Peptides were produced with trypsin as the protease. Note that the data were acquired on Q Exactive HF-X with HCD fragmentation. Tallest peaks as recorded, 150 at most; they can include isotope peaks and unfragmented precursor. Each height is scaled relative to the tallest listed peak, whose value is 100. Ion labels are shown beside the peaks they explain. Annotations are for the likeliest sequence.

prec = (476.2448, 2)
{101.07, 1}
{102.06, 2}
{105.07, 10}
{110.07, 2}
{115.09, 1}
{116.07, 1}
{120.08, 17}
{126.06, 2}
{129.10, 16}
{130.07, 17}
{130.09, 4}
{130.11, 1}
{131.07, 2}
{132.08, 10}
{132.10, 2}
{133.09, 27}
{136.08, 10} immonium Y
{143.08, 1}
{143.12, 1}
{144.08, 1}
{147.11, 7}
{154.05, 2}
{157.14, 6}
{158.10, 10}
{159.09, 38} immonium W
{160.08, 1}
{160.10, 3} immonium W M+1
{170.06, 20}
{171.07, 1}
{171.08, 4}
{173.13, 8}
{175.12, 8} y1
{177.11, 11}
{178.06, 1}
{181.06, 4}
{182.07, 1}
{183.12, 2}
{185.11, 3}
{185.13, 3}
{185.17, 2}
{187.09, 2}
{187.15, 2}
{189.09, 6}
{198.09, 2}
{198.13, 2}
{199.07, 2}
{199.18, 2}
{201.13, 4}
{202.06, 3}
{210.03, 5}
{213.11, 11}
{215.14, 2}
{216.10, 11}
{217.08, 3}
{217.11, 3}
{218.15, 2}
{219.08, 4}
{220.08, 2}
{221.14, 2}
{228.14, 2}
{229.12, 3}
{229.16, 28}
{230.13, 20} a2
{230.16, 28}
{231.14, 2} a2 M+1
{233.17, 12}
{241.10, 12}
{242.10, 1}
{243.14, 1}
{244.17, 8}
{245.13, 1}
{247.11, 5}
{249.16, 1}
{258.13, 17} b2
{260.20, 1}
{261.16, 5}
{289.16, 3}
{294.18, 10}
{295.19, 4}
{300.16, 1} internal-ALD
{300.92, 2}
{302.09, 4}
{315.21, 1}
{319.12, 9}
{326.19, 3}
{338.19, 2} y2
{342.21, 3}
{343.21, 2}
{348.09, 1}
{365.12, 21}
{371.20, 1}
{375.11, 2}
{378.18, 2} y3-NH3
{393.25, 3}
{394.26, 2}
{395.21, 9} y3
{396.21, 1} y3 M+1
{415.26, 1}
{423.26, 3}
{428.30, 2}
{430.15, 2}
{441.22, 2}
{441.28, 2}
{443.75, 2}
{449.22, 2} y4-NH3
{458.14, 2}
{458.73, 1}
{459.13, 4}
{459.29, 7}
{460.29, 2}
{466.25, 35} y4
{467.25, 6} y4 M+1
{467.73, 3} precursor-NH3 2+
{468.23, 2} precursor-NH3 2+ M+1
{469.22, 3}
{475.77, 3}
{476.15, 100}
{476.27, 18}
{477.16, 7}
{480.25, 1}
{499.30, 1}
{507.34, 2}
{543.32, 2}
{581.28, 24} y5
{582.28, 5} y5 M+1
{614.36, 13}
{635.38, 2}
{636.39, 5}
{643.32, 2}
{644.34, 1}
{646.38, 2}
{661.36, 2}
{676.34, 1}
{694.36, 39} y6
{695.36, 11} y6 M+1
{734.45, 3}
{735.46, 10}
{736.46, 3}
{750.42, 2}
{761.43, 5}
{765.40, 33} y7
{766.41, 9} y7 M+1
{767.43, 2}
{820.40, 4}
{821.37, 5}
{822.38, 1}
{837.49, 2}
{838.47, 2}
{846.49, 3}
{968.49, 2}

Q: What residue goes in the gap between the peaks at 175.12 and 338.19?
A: The distance between the peaks is 163.07, which fits the residue mass of tyrosine (Y), 163.06.

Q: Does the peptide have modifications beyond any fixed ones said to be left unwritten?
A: No reportable modification.

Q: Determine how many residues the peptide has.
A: A total of 8 residues.

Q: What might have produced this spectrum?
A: WALDAGYR [99%]

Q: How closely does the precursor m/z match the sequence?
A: The calculated m/z is 476.2378, so the error is +14.7 ppm.

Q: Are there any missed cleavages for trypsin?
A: None present.

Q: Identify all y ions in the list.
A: y1, y2, y3, y4, y5, y6 and y7.